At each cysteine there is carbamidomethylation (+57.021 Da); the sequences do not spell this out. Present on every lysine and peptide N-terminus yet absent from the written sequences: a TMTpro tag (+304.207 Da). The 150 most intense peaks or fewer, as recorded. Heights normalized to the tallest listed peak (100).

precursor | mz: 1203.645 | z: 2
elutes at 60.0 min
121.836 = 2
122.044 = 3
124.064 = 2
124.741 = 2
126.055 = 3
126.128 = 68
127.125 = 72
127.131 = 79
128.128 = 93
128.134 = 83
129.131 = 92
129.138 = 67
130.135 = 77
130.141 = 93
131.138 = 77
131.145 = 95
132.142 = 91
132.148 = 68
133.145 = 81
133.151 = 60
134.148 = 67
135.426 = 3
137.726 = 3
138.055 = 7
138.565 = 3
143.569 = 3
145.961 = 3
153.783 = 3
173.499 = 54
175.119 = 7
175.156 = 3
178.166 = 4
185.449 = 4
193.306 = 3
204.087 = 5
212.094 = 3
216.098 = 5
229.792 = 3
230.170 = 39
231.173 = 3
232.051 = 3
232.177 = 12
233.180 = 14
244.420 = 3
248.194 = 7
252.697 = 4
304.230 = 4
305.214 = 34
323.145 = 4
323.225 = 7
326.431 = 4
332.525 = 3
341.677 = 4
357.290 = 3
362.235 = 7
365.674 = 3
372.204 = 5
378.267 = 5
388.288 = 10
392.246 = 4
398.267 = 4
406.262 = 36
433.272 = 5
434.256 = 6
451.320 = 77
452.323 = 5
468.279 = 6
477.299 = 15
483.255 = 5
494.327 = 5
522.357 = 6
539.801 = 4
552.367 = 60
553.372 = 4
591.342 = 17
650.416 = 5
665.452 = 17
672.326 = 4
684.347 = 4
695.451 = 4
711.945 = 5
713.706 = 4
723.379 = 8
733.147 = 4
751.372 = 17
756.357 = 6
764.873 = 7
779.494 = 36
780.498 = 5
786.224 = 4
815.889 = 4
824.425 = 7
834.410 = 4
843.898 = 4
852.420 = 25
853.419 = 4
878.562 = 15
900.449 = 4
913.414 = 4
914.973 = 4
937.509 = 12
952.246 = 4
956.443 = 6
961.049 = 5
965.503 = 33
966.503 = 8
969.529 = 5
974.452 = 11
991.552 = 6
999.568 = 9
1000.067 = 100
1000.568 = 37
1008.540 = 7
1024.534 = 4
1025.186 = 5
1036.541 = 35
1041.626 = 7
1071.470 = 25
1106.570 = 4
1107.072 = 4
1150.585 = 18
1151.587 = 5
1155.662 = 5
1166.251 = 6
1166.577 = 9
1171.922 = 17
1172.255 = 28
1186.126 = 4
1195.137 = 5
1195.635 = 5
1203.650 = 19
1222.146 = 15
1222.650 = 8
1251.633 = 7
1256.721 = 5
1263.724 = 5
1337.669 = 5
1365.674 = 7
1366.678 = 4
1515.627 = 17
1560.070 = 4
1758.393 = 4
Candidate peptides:
#1 TANCTLANTNYVNITK 0.99
Modified residues: only the fixed ones; Formula: C91[13C]14H174N24[15N]4O33S; Theoretical neutral mass: 2405.2870 Da; Matched intensity: 72%; Taxon: Rattus norvegicus; Neutral mass: 2405.275 Da; Residues whose order the peaks leave open: none
Explained peaks: reporter = 126.128; reporter = 127.125; reporter = 127.131; reporter = 128.128; reporter = 128.134; reporter = 129.131; reporter = 129.138; reporter = 130.135; reporter = 130.141; reporter = 131.138; reporter = 131.145; reporter = 132.142; reporter = 132.148; reporter = 133.145; reporter = 133.151; reporter = 134.148; intact tag = 305.214; a1+ = 378.267; b1+ = 406.262; y1+ = 451.320; y1+ 13C = 452.323; b2+ = 477.299; y2+ = 552.367; y2+ 13C = 553.372; b3+ = 591.342; y3+ = 665.452; a4+ = 723.379; b4+ = 751.372; y4+ = 779.494; y4+ 13C = 780.498; a5+ = 824.425; b5-H2O+ = 834.410; b5+ = 852.420; b5+ 13C = 853.419; y5+ = 878.562; a6+ = 937.509; b6+ = 965.503; b6+ 13C = 966.503; a7+ = 1008.540; b7+ = 1036.541; y6+ = 1041.626; b8+ = 1150.585; b8+ 13C = 1151.587; y7+ = 1155.662; prec-NH3++ = 1195.137; prec-NH3++ 13C = 1195.635; prec++ = 1203.650; b9+ = 1251.633; y8+ = 1256.721; b10+ = 1365.674; b10+ 13C = 1366.678

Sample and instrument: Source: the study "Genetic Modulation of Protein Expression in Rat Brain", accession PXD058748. The biological material was derived from Rattus norvegicus. Sample conditions: material: whole brain. Enzyme used for proteolysis: trypsin. Fragmentation by HCD; spectra measured on Orbitrap Fusion.